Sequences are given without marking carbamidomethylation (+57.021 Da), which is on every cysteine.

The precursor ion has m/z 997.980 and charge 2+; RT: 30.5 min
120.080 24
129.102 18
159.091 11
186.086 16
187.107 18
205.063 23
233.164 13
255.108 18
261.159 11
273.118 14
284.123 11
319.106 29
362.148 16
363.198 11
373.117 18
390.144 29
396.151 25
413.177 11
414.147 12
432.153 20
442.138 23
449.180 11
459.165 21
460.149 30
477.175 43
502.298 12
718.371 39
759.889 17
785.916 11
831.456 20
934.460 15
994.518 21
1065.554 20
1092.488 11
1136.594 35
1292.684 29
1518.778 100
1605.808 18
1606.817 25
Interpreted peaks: 186.086 is NA internal; 205.063 is b2; 255.108 is b3-CH4SO; 273.118 is NAS internal; 284.123 is PEG internal; 319.106 is b3; 362.148 is a4; 373.117 is b4-NH3; 390.144 is b4; 413.177 is b5-CH4SO; 449.180 is a5; 459.165 is b5-H2O; 460.149 is b5-NH3; 477.175 is b5; 502.298 is y5; 718.371 is y7; 759.889 is y15^2; 831.456 is y8; 994.518 is y9; 1065.554 is y10; 1136.594 is y11; 1292.684 is y13; 1518.778 is y15; 1605.808 is y16; 1606.817 is y16 M+1
Leading candidate: GM[Oxidation]NASPEGVAAYLSENAGKL
Match probability: 0.99
Mods: oxidation on M2 | Formula: C84H135N23O31S | Theoretical neutral mass: 1993.9415 Da | Observed mass: 1993.945 Da

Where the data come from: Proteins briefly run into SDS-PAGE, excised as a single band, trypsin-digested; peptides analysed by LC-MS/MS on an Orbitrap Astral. Proteolysis: trypsin. Tandem mass spectra were obtained on Orbitrap Astral.